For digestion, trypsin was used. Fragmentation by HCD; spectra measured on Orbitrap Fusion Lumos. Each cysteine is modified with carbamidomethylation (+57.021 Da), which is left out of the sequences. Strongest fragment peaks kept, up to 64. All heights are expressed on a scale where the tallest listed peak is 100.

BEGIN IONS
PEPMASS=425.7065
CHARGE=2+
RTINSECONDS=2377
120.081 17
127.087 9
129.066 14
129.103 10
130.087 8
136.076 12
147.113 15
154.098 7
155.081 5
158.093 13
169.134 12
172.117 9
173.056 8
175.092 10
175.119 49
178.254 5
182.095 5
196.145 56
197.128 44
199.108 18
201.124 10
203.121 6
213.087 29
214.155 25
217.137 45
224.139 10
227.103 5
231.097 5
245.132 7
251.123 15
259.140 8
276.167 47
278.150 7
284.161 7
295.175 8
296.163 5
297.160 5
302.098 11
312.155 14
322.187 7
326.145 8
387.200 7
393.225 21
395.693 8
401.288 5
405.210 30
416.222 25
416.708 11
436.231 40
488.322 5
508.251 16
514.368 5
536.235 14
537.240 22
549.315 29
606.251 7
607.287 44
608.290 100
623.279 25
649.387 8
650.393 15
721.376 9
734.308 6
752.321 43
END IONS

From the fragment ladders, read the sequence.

The precursor is at m/z 425.7065, its charge is 2+, and its neutral mass is 849.398 Da.

y series (read from the C-terminus; start 19.018, water plus a proton):
y1 175.119: +156.101 = R
y2 322.187: +147.068 = F
y(n) 436.231: +114.044 = perhaps N, or G + G
y(n) 549.315: +113.084 = L/I
Mass difference, last y ion to MH+: 301.09 = maybe D + W; order not shown

Take a proton (1.007) as the start and read the b series from the N-terminus:
b2 173.056: +172.049 = maybe D + G; order not shown
b3 302.098: +129.042 = E

Sequence with mass gaps: [172.049 Da]EL[114.044 Da]FR. L stands for leucine or isoleucine, which have the same mass.

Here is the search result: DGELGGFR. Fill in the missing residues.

DG weighs 172.048, for the gap of 172.049.
GG weighs 114.043, for the gap of 114.044.
Peptide mass: 849.398 Da (calculated).

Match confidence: 0.98
Ions assigned: 120.081 imm F, 158.093 y1-NH3, 173.056 b2, 175.119 y1, 302.098 b3, 322.187 y2, 436.231 y4, 549.315 y5